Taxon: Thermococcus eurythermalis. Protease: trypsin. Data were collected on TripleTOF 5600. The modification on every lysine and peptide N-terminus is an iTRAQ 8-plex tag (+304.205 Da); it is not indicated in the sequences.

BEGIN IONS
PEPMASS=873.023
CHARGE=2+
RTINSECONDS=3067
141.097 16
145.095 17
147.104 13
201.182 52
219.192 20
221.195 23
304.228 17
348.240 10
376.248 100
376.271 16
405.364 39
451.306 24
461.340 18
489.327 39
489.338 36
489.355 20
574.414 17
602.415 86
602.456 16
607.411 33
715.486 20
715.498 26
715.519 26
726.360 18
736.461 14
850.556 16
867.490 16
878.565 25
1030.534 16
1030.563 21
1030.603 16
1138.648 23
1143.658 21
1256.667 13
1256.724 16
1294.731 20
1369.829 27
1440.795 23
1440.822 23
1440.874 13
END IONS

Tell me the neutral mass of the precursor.
Using (m/z − 1.00728) × 2, the mass is 1744.031 Da.

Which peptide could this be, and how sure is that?
AILIYMEGVK [very high]

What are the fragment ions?
376.25 (b1), 451.31 (y1), 461.34 (a2), 489.34 (b2), 574.41 (a3), 602.42 (b3), 607.41 (y3), 715.50 (b4), 736.46 (y4), 867.49 (y5), 878.57 (b5), 1030.56 (y6), 1138.65 (b7), 1143.66 (y7), 1256.72 (y8), 1294.73 (b9), 1369.83 (y9)

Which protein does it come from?
acetate--CoA ligase (ADP-forming) (TEU_10115, A0A097QW02), residues 215 to 224.

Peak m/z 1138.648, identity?
The ion b7 accounts for m/z 1138.648: the first 7 residues (AILIYME), charge 1+.